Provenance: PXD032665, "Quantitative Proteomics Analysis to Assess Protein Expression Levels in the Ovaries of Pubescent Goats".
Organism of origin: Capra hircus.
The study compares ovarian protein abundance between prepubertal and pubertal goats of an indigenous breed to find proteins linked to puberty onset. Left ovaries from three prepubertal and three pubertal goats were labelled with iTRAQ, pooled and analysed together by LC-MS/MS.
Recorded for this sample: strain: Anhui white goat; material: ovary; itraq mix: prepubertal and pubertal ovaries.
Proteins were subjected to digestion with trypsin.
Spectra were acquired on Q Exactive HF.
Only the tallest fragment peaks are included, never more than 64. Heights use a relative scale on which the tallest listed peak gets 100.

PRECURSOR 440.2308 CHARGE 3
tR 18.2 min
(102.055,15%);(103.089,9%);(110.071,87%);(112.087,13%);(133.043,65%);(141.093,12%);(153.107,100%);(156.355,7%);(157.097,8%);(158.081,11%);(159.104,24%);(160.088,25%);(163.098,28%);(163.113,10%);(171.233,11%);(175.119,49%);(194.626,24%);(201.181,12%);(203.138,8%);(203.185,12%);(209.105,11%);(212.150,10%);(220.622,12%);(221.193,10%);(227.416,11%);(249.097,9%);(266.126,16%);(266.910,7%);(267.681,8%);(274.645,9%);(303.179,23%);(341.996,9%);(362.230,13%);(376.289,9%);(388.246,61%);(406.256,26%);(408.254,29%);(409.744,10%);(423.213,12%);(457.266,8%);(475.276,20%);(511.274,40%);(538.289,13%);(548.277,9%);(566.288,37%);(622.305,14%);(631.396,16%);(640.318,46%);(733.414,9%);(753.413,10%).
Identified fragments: imm(E) = 102.055, imm(H) = 110.071, imm(R-17) = 112.087, imm(C(cam)) = 133.043, y1 = 175.119, y3^2+ = 220.622, y2 = 303.179, b1 = 406.256, y3-17 = 423.213, y4 = 511.274, b2-18 = 548.277, b2 = 566.288, y5-18 = 622.305, y5 = 640.318
Sequence: (+304.21)-TC(+57.02)IEAHQR, probability 99%
Modifications: an iTRAQ 8-plex tag on the N-terminus and carbamidomethylation on C2
Elemental formula: C47[13C]7H91N18[15N]O17S
Observed mass: 1317.671 Da
Stretches of unproven order: none